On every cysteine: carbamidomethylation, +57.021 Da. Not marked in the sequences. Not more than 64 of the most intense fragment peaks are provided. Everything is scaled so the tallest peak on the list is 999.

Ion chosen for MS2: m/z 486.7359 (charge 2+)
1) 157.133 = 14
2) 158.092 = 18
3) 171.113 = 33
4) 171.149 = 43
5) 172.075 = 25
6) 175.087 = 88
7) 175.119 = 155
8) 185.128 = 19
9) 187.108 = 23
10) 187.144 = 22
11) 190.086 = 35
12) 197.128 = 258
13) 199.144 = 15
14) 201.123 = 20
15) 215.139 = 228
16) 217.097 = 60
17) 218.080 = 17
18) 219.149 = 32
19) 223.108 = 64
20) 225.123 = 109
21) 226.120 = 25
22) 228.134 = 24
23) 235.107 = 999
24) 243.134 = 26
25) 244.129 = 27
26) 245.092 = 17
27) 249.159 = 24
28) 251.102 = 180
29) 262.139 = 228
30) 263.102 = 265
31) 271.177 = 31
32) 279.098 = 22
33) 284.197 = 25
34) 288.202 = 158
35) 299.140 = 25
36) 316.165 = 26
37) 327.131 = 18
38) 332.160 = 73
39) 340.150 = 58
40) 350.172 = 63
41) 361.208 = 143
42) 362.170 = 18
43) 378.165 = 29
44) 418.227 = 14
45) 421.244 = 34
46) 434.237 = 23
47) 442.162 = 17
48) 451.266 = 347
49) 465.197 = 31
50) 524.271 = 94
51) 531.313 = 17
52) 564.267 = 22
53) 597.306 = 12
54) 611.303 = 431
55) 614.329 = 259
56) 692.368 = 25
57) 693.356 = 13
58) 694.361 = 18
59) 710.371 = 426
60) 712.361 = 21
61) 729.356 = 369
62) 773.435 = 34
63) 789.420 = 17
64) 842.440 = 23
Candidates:
* DFVSYVDK (99%)
Calculated mass: 971.4600 Da; Precursor error: -2.8 ppm; Explained intensity: 52%; Bond coverage: 5 of 7; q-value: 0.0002; Source protein: Fructose-1,6-bisphosphatase/inositol-1-monophosphatase (suhB, O67791); Protein positions: 41-48
Marked peaks:
262.139 y2+
361.208 y3+
524.271 y4+
611.303 y5+
710.371 y6+
263.102 b2+
362.170 b3+
244.129 y2-H2O+
245.092 b2-H2O+
235.107 a2+
187.108 internal VS
223.108 internal SY-CO
251.102 internal SY
332.160 internal VSY-H2O
350.172 internal VSY
378.165 internal YVD
465.197 internal SYVD
Apparently also in the isolation window: ELDYYLR/2 at m/z 486.25, with y1+ 175.119, b2+ 243.134, y2+ 288.202, y3+ 451.266, y4+ 614.329, y5+ 729.356, y6+ 842.440

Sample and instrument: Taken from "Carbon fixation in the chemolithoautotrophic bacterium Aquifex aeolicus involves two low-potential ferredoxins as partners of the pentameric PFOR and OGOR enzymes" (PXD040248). Species of origin: Aquifex aeolicus. Sample conditions: strain: VF5; material: cells; medium: SME mineral medium with thiosulfate under H2/CO2; time: late exponential phase; extract: total protein extract (5% SDS), S-Trap digestion. Proteolytic enzyme: trypsin. The peptide ions were fragmented by HCD; the mass spectrometer was Q Exactive.